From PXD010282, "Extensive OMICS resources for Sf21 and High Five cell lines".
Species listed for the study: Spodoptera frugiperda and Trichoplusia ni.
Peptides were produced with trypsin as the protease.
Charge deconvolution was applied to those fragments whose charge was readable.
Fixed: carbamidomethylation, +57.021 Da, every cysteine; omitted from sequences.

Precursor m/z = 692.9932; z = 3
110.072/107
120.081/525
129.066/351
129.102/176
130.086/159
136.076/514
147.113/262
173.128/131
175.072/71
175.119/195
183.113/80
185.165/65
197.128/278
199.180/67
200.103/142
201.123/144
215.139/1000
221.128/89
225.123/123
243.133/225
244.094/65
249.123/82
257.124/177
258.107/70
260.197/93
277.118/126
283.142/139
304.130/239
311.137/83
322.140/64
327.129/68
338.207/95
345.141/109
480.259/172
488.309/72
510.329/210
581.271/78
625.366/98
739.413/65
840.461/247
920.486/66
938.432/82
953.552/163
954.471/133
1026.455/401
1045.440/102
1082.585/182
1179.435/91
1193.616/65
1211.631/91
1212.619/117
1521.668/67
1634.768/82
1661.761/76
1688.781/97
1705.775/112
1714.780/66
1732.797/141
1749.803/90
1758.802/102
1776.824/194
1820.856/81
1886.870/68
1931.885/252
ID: GAQAAIVVYDITNQDTFGR + a calcium ion in place of two protons (+37.947 Da) (site open) [possible]
Neutral mass: 2075.958 Da
Ion assignments:
ion	m/z
immonium F	120.081
immonium Y	136.076
b10	1026.455
b2	129.066
y17-NH3	1931.885
y1	175.119
b3	257.124
y4	480.259
y15-NH3	1732.797
QDT internal	345.141
y15	1749.803
b4-NH3	311.137
y8	938.432
y16	1820.856
y14-NH3	1661.761
QDT-H2O internal	327.129